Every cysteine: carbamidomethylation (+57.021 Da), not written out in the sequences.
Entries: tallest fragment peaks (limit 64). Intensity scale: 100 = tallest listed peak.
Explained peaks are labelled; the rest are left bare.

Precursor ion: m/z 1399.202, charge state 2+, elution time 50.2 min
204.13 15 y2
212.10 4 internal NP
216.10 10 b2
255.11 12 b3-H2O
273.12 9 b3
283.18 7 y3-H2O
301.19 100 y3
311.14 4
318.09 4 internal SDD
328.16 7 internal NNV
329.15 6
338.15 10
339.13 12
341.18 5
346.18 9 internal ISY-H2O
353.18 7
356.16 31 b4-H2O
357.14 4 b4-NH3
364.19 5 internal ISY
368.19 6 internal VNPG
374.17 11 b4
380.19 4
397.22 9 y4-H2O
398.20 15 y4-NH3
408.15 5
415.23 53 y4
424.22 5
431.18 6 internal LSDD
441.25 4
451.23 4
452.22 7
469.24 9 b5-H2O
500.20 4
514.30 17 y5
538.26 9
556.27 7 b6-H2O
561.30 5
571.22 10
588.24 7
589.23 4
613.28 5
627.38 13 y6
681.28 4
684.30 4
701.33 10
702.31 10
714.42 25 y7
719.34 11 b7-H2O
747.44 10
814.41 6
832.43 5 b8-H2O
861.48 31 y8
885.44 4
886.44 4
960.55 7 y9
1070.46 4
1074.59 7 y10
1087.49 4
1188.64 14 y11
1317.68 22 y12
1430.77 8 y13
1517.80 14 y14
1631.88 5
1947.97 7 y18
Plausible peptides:
* TNGTISYLSDDLSIENNVFSLVNPGK - firm
Modifications: none | Explained intensity: 74% | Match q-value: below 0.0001 | Source protein: Hypothetical lipoprotein (Fjoh_0092, A5FNU6) | Species: Flavobacterium johnsoniae | Precursor neutral mass: 2796.389 Da

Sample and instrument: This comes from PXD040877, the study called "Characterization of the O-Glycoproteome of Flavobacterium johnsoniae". The specimen is from Flavobacterium johnsoniae UW101. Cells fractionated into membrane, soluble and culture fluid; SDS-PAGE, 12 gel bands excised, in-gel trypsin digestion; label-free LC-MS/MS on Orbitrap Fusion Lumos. The sample: strain: UW101; extract: SDS-PAGE gel bands, trypsin digest. Protease for the digest: trypsin. Measurements were performed with Orbitrap Fusion Lumos as the instrument.